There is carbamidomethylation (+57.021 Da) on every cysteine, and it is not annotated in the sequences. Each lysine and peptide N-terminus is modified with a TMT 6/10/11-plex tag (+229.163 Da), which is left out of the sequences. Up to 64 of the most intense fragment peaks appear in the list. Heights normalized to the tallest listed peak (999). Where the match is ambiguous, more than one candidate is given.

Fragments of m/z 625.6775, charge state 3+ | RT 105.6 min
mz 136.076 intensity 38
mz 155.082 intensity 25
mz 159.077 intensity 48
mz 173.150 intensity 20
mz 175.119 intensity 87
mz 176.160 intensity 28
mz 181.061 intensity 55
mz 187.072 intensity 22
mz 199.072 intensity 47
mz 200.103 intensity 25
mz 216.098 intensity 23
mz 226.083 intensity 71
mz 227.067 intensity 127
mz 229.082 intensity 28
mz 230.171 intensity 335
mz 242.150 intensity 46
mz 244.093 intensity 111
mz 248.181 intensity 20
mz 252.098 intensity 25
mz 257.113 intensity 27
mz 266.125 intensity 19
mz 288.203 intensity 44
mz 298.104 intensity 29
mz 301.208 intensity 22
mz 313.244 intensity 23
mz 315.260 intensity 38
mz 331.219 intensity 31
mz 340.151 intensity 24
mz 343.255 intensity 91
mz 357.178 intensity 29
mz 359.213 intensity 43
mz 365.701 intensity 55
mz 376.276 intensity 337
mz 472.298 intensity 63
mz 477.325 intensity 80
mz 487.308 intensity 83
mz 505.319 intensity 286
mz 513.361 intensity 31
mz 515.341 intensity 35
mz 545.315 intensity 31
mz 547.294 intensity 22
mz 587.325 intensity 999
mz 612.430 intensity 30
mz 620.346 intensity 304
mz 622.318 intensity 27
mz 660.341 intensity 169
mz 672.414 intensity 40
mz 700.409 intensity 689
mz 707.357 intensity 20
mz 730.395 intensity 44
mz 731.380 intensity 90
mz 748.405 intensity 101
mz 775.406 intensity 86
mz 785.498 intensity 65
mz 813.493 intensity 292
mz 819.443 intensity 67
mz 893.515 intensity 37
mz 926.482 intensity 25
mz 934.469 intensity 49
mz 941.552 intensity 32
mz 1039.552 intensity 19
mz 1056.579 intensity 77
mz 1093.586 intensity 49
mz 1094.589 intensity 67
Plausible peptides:
- LEDLLQDAQDEK | 99%
Modifications: only the fixed ones
Molecular formula: C75[13C]8H137N17[15N]2O29
Mass error: +3.6 ppm
Backbone bonds with an ion: 11 of 11
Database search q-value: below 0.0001
Precursor neutral mass: 1874.011 Da
Explained peaks: 587.33 b3, 700.41 b4, 376.28 y1, 230.17 intact tag, 620.35 y3, 813.49 b5, 505.32 y2, 244.09 QD internal, 748.41 y4, 343.26 b1, 731.38 y4-NH3, 487.31 y2-H2O, 1056.58 b7, 819.44 y5, 785.50 a5, 472.30 b2, 365.70 y4-H2O^2, 934.47 y6, 159.08 DA-CO internal, 242.15 LQ internal, 730.40 y4-H2O, 672.41 a4, 315.26 a1, 941.55 b6, 357.18 LQD internal, 200.10 AQ internal, 216.10 QD-CO internal, 187.07 DA internal, 1039.55 b7-NH3

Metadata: The sample was sourced from Mus musculus. Proteolytic enzyme: trypsin. The measurements were made on Orbitrap Fusion Lumos.